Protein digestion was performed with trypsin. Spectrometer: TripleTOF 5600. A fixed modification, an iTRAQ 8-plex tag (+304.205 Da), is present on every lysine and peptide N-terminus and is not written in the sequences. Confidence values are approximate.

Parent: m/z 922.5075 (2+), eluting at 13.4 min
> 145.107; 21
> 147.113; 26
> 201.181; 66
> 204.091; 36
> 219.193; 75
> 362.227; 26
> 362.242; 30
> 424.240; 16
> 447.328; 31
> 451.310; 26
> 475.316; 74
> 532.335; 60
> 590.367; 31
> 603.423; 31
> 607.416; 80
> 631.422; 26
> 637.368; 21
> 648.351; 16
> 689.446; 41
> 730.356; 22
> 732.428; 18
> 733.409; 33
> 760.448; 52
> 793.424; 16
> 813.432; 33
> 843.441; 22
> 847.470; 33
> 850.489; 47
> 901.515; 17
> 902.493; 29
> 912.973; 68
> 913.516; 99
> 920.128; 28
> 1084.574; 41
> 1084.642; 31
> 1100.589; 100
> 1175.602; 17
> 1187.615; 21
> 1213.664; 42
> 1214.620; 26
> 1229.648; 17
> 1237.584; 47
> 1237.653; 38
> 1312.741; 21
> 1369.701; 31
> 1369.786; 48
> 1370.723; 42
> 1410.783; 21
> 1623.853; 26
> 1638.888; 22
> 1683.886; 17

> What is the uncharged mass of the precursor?
The value is 1843.000 Da, the product of (m/z − 1.00728) and 2.

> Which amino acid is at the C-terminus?
Lysine, written K.

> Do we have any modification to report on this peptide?
Nope.

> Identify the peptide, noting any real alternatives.
GLGVESFGADRK [99%]

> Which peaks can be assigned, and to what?
a2 = 447.328, y1 = 451.310, b2 = 475.316, b3 = 532.335, y2 = 607.416, y9-NH3^2+ = 648.351, y11-NH3^2+ = 733.409, b5 = 760.448, b6 = 847.470, y5 = 850.489, parent-H2O^2+ = 913.516, y8 = 1213.664, b10 = 1237.653, y9 = 1312.741

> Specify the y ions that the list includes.
y1, y2, y5, y8 and y9.

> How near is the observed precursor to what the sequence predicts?
That is an error of -22.2 ppm, since the calculated m/z is 922.5279.

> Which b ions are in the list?
b2, b3, b5, b6 and b10.

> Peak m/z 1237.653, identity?
You are looking at b10 at m/z 1237.653, which corresponds to the first 10 residues (GLGVESFGAD), charge 1+.